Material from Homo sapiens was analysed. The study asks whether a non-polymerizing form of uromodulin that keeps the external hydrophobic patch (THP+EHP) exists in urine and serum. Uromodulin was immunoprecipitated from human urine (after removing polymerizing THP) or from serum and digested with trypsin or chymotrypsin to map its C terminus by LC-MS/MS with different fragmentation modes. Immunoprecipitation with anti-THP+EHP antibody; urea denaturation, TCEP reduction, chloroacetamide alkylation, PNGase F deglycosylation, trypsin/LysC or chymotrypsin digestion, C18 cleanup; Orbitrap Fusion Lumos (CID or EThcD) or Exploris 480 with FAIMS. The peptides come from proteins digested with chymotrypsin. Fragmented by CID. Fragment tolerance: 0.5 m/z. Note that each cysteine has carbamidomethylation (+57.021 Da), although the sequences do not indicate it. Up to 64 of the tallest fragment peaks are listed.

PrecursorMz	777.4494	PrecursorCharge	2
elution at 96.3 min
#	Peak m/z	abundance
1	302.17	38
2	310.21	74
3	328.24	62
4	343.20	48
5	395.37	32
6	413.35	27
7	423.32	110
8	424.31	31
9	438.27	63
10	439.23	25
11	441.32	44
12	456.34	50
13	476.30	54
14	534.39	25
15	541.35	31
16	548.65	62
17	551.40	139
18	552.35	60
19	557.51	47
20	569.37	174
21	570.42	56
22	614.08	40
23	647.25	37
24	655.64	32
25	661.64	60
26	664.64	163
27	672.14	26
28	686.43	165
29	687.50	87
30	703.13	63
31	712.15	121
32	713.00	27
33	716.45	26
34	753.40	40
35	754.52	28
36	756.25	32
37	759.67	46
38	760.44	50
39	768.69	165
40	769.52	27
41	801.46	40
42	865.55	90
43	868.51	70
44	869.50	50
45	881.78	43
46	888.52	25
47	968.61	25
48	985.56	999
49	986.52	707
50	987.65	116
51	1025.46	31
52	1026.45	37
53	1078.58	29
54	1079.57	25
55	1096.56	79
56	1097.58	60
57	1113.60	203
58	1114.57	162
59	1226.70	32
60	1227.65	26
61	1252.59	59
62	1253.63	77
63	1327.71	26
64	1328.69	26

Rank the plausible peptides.
LLTIQPSDPISRTL (confidence 0.99)

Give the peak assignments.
[(310.21, "b3-H2O"), (328.24, "b3"), (413.35, "a4"), (423.32, "b4-H2O"), (441.32, "b4"), (476.30, "y4"), (541.35, "a5"), (551.40, "b5-H2O"), (569.37, "b5"), (570.42, "b5 M+1"), (664.64, "y12^2"), (686.43, "y6"), (687.50, "y6 M+1"), (712.15, "b13^2 or y13-H2O^2"), (753.40, "b7"), (768.69, "precursor-H2O^2"), (801.46, "y7"), (868.51, "b8"), (869.50, "b8 M+1"), (888.52, "y8"), (968.61, "y9-NH3"), (985.56, "y9"), (986.52, "y9 M+1"), (1078.58, "b10"), (1079.57, "b10 M+1"), (1096.56, "y10-NH3"), (1097.58, "y10-NH3 M+1"), (1113.60, "y10"), (1114.57, "y10 M+1"), (1226.70, "y11"), (1227.65, "y11 M+1"), (1327.71, "y12"), (1328.69, "y12 M+1")]

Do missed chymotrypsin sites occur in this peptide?
Cleavage was missed after L1 and L2, for a total of 2.

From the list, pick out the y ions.
y4, y6, y7, y8, y9, y10, y11 and y12.